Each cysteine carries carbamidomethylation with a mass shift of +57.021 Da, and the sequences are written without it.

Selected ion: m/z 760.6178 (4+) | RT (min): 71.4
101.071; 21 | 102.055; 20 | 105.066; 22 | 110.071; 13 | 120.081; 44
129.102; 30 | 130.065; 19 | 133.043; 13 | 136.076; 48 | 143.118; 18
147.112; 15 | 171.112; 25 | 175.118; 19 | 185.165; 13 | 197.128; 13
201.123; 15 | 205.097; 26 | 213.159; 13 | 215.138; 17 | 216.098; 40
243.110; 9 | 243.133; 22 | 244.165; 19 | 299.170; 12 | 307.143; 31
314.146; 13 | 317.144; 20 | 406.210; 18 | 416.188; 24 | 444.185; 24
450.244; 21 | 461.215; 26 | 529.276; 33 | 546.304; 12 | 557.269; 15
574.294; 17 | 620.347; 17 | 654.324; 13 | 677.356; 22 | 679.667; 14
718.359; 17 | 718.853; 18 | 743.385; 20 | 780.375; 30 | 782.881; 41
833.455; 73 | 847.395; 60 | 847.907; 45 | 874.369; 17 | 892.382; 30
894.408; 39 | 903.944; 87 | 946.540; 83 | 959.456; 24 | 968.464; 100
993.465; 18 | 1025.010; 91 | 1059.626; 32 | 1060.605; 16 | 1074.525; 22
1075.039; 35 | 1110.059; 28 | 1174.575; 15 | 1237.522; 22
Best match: SQTMSSAQAVLELEEQERELCAVFQR (99%)
Modifications: only the fixed ones
Elemental formula: C126H207N37O46S2
Calculated mass: 3038.4437 Da
Matched intensity: 50%
Protein's organism: Homo sapiens
Observed mass: 3038.442 Da
Residues whose order the peaks leave open: S1-Q2, M4-Q8, E17-L20, A22-V23, F24-Q25
Identified fragments:
y1	175.118
y3	450.244
y5	620.347
y6	780.375
y10++	654.324
y11++	718.359
y12++	782.881
y13++	847.395
y14++	903.944
y15++	968.464
y16++	1025.010
y17++	1074.525
y18++	1110.059
b2	216.098
b3	317.144
b9	892.382
y15-H2O++	959.456
b9-H2O	874.369
int. AV-CO	143.118
int. AV	171.112
int. VL-CO	185.165
int. VL	213.159
int. LE-CO	215.138
int. LE	243.133
int. QAV	299.170
imm Q	101.071
imm E	102.055
imm F	120.081
imm C(cam)	133.043

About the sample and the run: Organism(s): Homo sapiens. Conditions of this sample: material: ejaculated spermatozoa. Protease: trypsin. How were the ions fragmented? By HCD.